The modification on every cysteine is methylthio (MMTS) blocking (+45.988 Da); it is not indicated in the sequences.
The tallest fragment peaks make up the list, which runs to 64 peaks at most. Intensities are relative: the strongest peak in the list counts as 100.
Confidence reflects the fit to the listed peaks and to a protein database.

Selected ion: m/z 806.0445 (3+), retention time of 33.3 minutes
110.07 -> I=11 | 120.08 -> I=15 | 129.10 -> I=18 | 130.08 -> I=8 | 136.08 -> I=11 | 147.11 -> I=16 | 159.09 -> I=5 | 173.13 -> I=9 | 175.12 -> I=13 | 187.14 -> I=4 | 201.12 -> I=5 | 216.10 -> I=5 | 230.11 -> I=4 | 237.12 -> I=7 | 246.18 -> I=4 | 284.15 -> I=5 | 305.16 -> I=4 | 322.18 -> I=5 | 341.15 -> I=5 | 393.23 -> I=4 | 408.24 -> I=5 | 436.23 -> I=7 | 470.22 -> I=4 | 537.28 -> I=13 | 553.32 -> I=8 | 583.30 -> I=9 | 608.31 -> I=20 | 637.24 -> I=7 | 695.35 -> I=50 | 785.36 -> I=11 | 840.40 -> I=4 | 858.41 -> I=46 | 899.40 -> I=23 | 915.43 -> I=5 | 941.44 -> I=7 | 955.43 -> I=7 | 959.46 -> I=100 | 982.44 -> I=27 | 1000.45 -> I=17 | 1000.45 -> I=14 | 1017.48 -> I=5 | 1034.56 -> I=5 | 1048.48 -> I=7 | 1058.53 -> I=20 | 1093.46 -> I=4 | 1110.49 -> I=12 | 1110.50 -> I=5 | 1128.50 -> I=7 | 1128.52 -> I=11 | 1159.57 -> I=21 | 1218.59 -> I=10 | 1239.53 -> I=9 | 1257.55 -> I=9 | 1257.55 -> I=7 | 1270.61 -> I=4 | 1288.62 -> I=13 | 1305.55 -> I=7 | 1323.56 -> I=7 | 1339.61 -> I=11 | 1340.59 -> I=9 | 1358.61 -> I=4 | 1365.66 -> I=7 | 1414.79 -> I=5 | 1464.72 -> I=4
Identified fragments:
| m/z | ion |
|---|---|
| 110.07 | immonium H |
| 120.08 | immonium F |
| 136.08 | immonium Y |
| 173.13 | int TV-CO |
| 175.12 | y1 |
| 201.12 | int TV |
| 216.10 | int NT |
| 230.11 | int TQ |
| 305.16 | y2-NH3 |
| 408.24 | a4 |
| 436.23 | b4 |
| 470.22 | int ANHF |
| 537.28 | y4 |
| 583.30 | b5 |
| 608.31 | y5 |
| 695.35 | y6 |
| 785.36 | b7 |
| 840.40 | y7-H2O |
| 858.41 | y7 |
| 899.40 | b8 |
| 941.44 | y8-H2O |
| 959.46 | y8 |
| 982.44 | b9-H2O |
| 1000.45 | b9 |
| 1058.53 | y9 |
| 1110.49 | b10-H2O |
| 1128.50 | b10 |
| 1159.57 | y10 |
| 1239.53 | b11-H2O |
| 1257.55 | b11 |
| 1270.61 | y11-H2O |
| 1288.62 | y11 |
| 1340.59 | b12-H2O |
| 1358.61 | b12 |
Best candidate: LANHFSDNTQETVTYSASQFR
Reliability: 0.99
PTMs: none
Error: +1.1 ppm
Bonds covered: 14 of 20
Measured neutral mass: 2415.112 Da

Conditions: Taxon: Acipenser baerii. Experimental condition: material: seminal plasma; treatment: LH-RH injection. Proteins were digested with trypsin. Run on Orbitrap Exploris 480.